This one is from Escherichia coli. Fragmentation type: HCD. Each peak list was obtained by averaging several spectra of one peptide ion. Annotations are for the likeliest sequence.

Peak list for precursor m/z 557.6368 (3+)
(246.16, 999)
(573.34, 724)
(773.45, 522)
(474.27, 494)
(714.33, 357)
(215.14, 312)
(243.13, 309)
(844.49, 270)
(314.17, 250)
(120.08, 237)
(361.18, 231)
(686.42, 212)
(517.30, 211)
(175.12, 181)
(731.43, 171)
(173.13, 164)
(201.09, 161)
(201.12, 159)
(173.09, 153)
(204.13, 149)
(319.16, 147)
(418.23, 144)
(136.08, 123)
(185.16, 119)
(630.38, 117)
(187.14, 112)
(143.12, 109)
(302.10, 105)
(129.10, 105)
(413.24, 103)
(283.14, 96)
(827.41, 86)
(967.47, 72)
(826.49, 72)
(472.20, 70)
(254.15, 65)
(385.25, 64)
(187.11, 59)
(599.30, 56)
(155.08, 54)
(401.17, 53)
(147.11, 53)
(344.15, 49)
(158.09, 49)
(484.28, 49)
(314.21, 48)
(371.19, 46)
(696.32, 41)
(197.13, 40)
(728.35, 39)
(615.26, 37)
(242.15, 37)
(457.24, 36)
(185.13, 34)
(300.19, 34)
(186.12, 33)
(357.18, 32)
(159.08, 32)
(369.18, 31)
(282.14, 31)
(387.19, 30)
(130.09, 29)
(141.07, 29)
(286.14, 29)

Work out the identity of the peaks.
246.16 = y2; 573.34 = y5; 773.45 = y7; 474.27 = y4; 714.33 = b7; 215.14 = a2; 243.13 = b2; 844.49 = y8; 314.17 = b3; 361.18 = y3; 686.42 = y6; 175.12 = y1; 173.13 = internal SL-CO; 201.09 = internal EA; 201.12 = internal SL; 173.09 = internal EA-CO; 302.10 = internal ADD; 413.24 = b4; 827.41 = b8; 967.47 = b10-H2O; 826.49 = y8-H2O; 385.25 = a4; 599.30 = b6; 401.17 = internal VADD; 158.09 = y1-NH3; 484.28 = b5; 371.19 = internal EAVA; 696.32 = b7-H2O; 242.15 = internal AVA; 457.24 = y4-NH3; 185.13 = internal LA; 300.19 = internal SLV; 357.18 = internal AVAD; 159.08 = internal AS; 387.19 = internal DLAS; 141.07 = internal AS-H2O; 286.14 = internal VAD

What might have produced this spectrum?
IEAVADDLASLVLDAR (0.99)

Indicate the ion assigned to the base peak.
m/z 246.16 is due to y2, that is, the last 2 residues (AR), charge 1+.

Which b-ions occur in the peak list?
b2, b3, b4, b5, b6, b7 and b8.

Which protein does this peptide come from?
Protein FdhE (fdhE, P13024), residues 273 to 288.

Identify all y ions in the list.
y1, y2, y3, y4, y5, y6, y7 and y8.